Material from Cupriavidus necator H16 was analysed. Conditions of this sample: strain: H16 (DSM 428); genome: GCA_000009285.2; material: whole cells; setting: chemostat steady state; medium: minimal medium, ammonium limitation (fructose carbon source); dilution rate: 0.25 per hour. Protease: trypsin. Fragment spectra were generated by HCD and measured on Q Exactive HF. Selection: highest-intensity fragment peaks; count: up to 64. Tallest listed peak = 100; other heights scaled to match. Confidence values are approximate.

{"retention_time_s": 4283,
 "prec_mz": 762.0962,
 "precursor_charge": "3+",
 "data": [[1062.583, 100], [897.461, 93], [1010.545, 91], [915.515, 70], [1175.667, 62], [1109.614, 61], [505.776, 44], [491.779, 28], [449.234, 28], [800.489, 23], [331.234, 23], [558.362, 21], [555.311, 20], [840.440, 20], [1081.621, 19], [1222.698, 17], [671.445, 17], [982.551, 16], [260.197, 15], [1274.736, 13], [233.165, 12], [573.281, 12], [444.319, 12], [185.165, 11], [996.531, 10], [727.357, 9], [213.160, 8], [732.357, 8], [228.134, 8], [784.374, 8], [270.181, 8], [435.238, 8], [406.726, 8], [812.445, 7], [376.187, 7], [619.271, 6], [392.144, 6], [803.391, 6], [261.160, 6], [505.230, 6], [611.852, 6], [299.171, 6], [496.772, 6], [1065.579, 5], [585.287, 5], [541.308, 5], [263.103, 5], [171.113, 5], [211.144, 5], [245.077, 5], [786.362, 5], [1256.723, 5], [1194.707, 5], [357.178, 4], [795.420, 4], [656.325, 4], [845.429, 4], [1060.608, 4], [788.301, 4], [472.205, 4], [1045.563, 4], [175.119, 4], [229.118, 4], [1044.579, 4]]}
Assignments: 260.197 is y2 +LK, 331.234 is y3 +A, 444.319 is y4 +I, 558.362 is y5 +N, 671.445 is y6 +L, 800.489 is y7 +E, 915.515 is y8 +D, 1062.583 is y9 +F, 1175.667 is y10 +L, 1274.736 is y11 +V, 573.281 is b5, 727.357 is b7 +PG, 840.440 is b8 +I, 897.461 is b9 +G, 449.234 is b9++, 1010.545 is b10 +L, 505.776 is b10++, 1109.614 is b11 +V, 555.311 is b11++, 1222.698 is b12 +L, 611.852 is b12++, 1044.579 is y9-H2O, 1045.563 is y9-NH3, 1256.723 is y11-H2O, 496.772 is b10-H2O++, 812.445 is a8, 982.551 is a10, 1081.621 is a11, 1194.707 is a12, 171.113 is internal GI, 185.165 is internal LV-CO, 213.160 is internal LV, 228.134 is internal LN, 233.165 is internal LF-CO, 245.077 is internal DE, 261.160 is internal LF, 263.103 is internal FD, 270.181 is internal GLV, 299.171 is internal NIA, 357.178 is internal ELN, 376.187 is internal LFD, 392.144 is internal FDE, 472.205 is internal DELN, 505.230 is internal LFDE
Hits:
* GMLRDPGIGLVLFDELNIALK [0.99]
Chemical formula: C104H174N26O29S
Calculated monoisotopic mass: 2283.2661 Da
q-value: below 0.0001
Protein: Corrinoid adenosyltransferase (btuR, Q0K7H6)
Observed mass: 2283.267 Da
Order not shown by the fragments: G1-D5, P6-G7, L20-K21